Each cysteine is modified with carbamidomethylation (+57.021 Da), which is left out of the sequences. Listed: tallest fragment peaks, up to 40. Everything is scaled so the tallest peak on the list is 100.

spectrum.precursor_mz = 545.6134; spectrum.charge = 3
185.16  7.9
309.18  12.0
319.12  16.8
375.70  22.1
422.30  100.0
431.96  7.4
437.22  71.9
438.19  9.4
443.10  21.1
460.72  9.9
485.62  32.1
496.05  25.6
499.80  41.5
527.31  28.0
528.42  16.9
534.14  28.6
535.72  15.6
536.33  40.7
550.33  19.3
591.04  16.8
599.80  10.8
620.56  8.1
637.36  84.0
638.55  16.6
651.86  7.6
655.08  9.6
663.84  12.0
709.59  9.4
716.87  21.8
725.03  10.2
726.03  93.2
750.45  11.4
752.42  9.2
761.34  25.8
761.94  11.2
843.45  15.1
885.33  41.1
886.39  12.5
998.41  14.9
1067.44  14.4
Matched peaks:
mz,ion
726.03,y12++
637.36,y5
437.22,y3
499.80,b9++
885.33,b8
534.14,y9++ or b10-H2O++
761.34,y13++
375.70,y6++
716.87,y12-H2O++
443.10,b8++
550.33,y4
591.04,b11-H2O++
319.12,y5++ or b6-H2O++
638.55,y5 isotope
998.41,b9
1067.44,b10-H2O or y9
886.39,b8 isotope
663.84,b12++
309.18,y2
750.45,y6
599.80,b11++
438.19,y3 isotope
752.42,y13-H2O++
185.16,b2
431.96,y7-NH3++
Likeliest peptide: LADMHSTEISLQQR(+6.02) (99%)
Modifications: a heavy SILAC label on R14; Calculated monoisotopic mass: 1633.8189 Da; Precursor error: -0.3 ppm; Explained intensity: 65%; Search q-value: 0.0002; Species: Homo sapiens; Precursor neutral mass: 1633.818 Da; Residues whose order the peaks leave open: D3-E8, Q13-R14

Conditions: The material is from Homo sapiens. Experimental condition: strain: Flp-In T-REx 293; material: cells; time: 3 h induction. For digestion, trypsin was used. For these measurements the instrument was LTQ Orbitrap Elite. Expect fragment mass errors of up to 0.5 m/z.